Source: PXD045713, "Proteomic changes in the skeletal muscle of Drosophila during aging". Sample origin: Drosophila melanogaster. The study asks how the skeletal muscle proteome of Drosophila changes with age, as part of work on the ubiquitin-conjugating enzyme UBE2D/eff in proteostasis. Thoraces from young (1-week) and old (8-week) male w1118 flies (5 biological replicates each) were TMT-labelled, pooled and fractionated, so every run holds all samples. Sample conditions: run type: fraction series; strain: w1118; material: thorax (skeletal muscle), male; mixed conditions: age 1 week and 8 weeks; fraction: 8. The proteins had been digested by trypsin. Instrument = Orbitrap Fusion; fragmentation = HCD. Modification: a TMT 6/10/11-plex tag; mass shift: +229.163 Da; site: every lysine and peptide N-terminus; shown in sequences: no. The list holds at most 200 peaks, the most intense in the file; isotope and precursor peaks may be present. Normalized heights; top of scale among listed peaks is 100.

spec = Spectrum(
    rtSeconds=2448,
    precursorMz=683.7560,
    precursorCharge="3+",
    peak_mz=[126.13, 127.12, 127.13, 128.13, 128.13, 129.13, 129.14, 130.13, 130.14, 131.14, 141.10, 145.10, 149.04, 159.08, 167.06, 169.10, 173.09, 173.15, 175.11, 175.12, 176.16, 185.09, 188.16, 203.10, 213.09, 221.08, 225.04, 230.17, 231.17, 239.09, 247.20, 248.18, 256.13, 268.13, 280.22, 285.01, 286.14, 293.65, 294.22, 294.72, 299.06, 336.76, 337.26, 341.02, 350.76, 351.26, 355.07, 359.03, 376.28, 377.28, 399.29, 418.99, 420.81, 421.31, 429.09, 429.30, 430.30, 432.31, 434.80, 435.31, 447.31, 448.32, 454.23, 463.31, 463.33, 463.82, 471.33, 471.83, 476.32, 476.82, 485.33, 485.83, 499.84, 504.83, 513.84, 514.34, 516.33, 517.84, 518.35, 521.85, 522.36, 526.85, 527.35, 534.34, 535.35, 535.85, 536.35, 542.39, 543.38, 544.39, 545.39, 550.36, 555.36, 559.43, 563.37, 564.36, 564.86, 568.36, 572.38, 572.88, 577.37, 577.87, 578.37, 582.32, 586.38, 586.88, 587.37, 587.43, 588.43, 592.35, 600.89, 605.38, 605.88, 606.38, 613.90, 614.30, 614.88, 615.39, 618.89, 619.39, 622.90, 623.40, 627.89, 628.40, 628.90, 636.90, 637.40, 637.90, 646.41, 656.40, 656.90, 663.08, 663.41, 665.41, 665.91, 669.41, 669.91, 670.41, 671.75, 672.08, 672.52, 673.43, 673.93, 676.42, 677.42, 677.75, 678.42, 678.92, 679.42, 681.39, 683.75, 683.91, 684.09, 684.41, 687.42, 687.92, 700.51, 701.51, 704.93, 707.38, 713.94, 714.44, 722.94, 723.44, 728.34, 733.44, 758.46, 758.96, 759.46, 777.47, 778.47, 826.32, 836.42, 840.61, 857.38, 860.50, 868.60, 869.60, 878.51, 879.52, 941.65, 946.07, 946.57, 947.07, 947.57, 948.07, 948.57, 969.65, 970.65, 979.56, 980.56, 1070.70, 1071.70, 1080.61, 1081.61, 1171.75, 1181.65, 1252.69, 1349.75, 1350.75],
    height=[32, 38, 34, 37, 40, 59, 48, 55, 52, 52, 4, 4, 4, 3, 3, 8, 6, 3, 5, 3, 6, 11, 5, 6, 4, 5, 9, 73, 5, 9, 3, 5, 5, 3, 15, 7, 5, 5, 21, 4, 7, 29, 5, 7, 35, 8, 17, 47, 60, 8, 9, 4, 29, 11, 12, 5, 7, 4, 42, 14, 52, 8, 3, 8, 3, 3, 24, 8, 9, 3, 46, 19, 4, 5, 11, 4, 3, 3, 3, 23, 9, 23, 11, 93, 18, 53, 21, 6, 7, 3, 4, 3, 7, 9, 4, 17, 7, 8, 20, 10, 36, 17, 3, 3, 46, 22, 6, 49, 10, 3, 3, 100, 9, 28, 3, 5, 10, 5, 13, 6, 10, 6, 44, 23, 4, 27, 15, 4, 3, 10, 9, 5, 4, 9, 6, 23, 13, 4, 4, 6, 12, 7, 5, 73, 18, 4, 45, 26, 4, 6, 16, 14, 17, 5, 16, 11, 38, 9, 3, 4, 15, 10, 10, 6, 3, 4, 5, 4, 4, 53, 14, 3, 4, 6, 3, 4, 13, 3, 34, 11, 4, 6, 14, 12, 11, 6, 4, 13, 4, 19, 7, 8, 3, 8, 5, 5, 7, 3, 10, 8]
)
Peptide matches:
1) KLPATTTTTAASAK	0.99
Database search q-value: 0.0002
Protein's organism: Drosophila melanogaster
Observed mass: 2048.246 Da
Assignments:
- tag reporter, 126.13
- tag reporter, 127.12
- tag reporter, 127.13
- tag reporter, 128.13
- tag reporter, 128.13
- tag reporter, 129.13
- tag reporter, 129.14
- tag reporter, 130.13
- tag reporter, 130.14
- tag reporter, 131.14
- int. PA-28, 141.10
- int. AT-28, 145.10
- int. AS, 159.08
- int. PA, 169.10
- int. AT, 173.09
- int. TT-28, 175.11
- int. TT-18, 185.09
- int. TT, 203.10
- cleaved tag, 230.17
- cleaved tag 13C, 231.17
- b1^2+, 294.22
- b1^2+ 13C, 294.72
- b2^2+, 350.76
- b2^2+ 13C, 351.26
- y1, 376.28
- y1 13C, 377.28
- b3^2+, 399.29
- y2-18, 429.30
- b4^2+, 434.80
- b4^2+ 13C, 435.31
- y2, 447.31
- y2 13C, 448.32
- b5-18^2+, 476.32
- b5-18^2+ 13C, 476.82
- b5^2+, 485.33
- b5^2+ 13C, 485.83
- y3-18, 516.33
- b6-18^2+, 526.85
- b6-18^2+ 13C, 527.35
- y3, 534.34
- y3 13C, 535.35
- b6^2+, 535.85
- b6^2+ 13C, 536.35
- a1, 559.43
- b7-18^2+, 577.37
- b7-18^2+ 13C, 577.87
- b7-18^2+ 13C2, 578.37
- b7^2+, 586.38
- b7^2+ 13C, 586.88
- y4-18, 587.37
- b1, 587.43
- b1 13C, 588.43
- y4, 605.38
- y4 13C, 606.38
- b8-18^2+, 627.89
- b8-18^2+ 13C, 628.40
- b8-18^2+ 13C2, 628.90
- b8^2+, 636.90
- b8^2+ 13C, 637.40
- b8^2+ 13C2, 637.90
- a2, 672.52
- y5, 676.42
- y5 13C, 677.42
- b9-18^2+, 678.42
- b9-18^2+ 13C, 678.92
- b9-18^2+ 13C2, 679.42
- precursor^3+, 683.75
- precursor^3+ 13C, 684.09
- b9^2+, 687.42
- b9^2+ 13C, 687.92
- b2, 700.51
- b2 13C, 701.51
- b10-18^2+, 713.94
- b10-18^2+ 13C, 714.44
- b10^2+, 722.94
- b10^2+ 13C, 723.44
- b11^2+, 758.46
- b11^2+ 13C, 758.96
- b11^2+ 13C2, 759.46
- y6, 777.47
- y6 13C, 778.47
- a4, 840.61
- y7-18, 860.50
- b4, 868.60
- b4 13C, 869.60
- y7, 878.51
- y7 13C, 879.52
- a5, 941.65
- b5, 969.65
- b5 13C, 970.65
- y8, 979.56
- y8 13C, 980.56
- b6, 1070.70
- b6 13C, 1071.70
- y9, 1080.61
- y9 13C, 1081.61
- b7, 1171.75
- y10, 1181.65
- y11, 1252.69
- y12, 1349.75
- y12 13C, 1350.75